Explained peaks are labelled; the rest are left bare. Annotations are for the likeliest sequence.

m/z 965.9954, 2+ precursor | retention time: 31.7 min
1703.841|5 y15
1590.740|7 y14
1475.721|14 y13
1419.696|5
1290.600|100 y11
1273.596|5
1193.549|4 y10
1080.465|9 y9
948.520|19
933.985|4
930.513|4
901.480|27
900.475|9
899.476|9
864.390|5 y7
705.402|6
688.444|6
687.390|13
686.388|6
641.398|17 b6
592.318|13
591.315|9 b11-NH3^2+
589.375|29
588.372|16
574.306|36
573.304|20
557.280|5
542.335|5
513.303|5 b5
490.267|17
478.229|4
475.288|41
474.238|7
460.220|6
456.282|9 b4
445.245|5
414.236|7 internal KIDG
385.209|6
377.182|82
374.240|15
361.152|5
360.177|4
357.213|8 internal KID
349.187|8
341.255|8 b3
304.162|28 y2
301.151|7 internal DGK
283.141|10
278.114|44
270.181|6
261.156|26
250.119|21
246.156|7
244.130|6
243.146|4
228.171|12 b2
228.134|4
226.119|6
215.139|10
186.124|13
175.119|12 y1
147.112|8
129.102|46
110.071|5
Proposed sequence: VKIDGKPLSEMNLSDER
Confidence: secure, 99%
Other candidates: n/a
Modifications: none
Monoisotopic mass: 1929.9830 Da
Precursor error: -3.5 ppm
Bonds covered: 10 of 16
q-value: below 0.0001
Observed mass: 1929.976 Da
Order not shown by the fragments: V1-K2, S9-E10, M11-D15

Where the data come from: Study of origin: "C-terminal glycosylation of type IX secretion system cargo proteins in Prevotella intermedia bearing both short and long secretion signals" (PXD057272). organism=Prevotella intermedia ATCC 25611 = DSM 20706. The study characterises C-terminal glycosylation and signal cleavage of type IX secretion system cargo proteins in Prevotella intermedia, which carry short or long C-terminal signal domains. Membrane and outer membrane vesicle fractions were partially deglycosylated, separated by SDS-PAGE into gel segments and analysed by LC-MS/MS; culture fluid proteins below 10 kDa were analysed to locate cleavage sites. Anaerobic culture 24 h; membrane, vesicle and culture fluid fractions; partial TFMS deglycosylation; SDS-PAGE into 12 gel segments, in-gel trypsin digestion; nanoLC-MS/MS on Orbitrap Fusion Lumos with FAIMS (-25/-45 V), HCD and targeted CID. Sample conditions: strain: ATCC 25611; medium: brain-heart infusion and tryptic soy broth with hemin, vitamin K and cysteine; time: 24 h growth. The proteins were cleaved with trypsin. For these measurements the instrument was Orbitrap Fusion Lumos.